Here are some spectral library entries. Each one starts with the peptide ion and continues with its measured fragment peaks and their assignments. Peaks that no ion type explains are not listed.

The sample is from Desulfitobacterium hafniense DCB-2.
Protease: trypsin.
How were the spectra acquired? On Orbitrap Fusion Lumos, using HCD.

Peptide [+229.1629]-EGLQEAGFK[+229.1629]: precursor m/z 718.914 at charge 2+
> 120.081/4 imm F
> 230.171/100 whole tag
> 258.109/4 int QE
> 299.172/2 int GLQ
> 329.146/3 int QEA
> 331.219/28 a1
> 359.214/35 b1
> 376.277/35 y1
> 388.240/5 a2
> 416.236/41 b2
> 501.325/33 a3
> 523.346/15 y2
> 529.320/36 b3
> 580.368/38 y3
> 629.384/16 a4
> 651.405/43 y4
> 657.379/42 b4
> 709.908/5 precursor-H2O++
> 758.427/19 a5
> 762.437/7 y5-H2O
> 780.448/22 y5
> 786.422/55 b5
> 829.465/7 a6
> 857.459/27 b6
> 890.494/4 y6-H2O
> 891.481/10 y6-NH3
> 908.506/18 y6
> 914.481/28 b7
> 1021.590/7 y7
> 1033.554/14 a8
> 1061.550/13 b8
> 1078.612/28 y8
Posterior probability: 0.99

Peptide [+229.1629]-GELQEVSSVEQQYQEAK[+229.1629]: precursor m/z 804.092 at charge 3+
> 101.071/6 imm Q
> 102.055/4 imm E
> 136.076/15 imm Y
> 159.113/5 int VS-CO
> 187.108/4 int VS
> 201.124/4 int EV-CO
> 229.119/6 int EV
> 230.171/25 whole tag
> 240.099/24 int QE-H2O
> 257.125/6 int QQ
> 258.109/10 int QE
> 292.130/6 int QY
> 376.277/37 y1
> 388.241/4 a2
> 416.236/21 b2
> 447.315/47 y2
> 501.326/5 a3
> 529.321/28 b3
> 558.347/7 y3-H2O
> 576.358/38 y3
> 629.385/7 a4
> 657.380/40 b4
> 686.407/5 y4-H2O
> 687.391/14 y4-NH3
> 704.417/31 y4
> 758.428/14 a5
> 786.422/100 b5
> 857.496/8 a6
> 867.481/34 y5
> 885.491/33 b6
> 954.513/8 b7-H2O
> 972.523/20 b7
> 978.515/7 y6-NH3
> 995.539/9 y6
> 1031.560/6 a8
> 1041.545/34 b8-H2O
> 1059.556/21 b8
> 1106.574/4 y7-NH3
> 1123.599/5 y7
> 1130.628/4 a9
> 1140.613/9 b9-H2O
> 1158.624/8 b9
> 1252.641/4 y8
> 1287.667/13 b10
> 1415.724/4 b11
Posterior probability: 0.99

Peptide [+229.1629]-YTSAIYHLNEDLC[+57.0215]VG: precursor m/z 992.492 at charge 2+
> 110.072/50 imm H
> 133.043/2 imm C(cam)
> 136.076/19 imm Y
> 223.156/4 int HL-CO
> 228.135/3 int LN
> 230.171/15 whole tag
> 232.112/7 int C[+57.0215]V-CO
> 244.094/6 int NE
> 245.078/2 int ED
> 251.151/7 int HL
> 260.107/3 int C[+57.0215]V
> 273.136/5 int YH-CO
> 274.122/2 int LC[+57.0215]
> 301.131/6 int YH
> 335.139/2 y3
> 341.110/2 int NED-H2O
> 357.178/2 int LNE
> 359.121/7 int NED
> 365.194/2 int HLN
> 365.240/4 a1
> 393.235/6 b1
> 414.215/4 int IYH
> 472.205/4 int LNED
> 494.238/2 int HLNE
> 494.283/5 b2
> 533.284/23 b7++
> 563.305/2 b3-H2O
> 581.315/15 b3
> 589.826/7 b8++
> 624.357/10 a4
> 634.342/5 b4-H2O
> 646.848/7 b9++
> 652.353/56 b4
> 711.369/5 b10++
> 737.442/9 a5
> 759.877/2 b11-H2O++
> 760.371/6 b11-NH3++
> 765.437/83 b5
> 768.882/18 b11++
> 900.505/12 a6
> 928.500/100 b6
> 1037.564/5 a7
> 1065.559/11 b7
> 1178.646/2 b8
Posterior probability: 0.99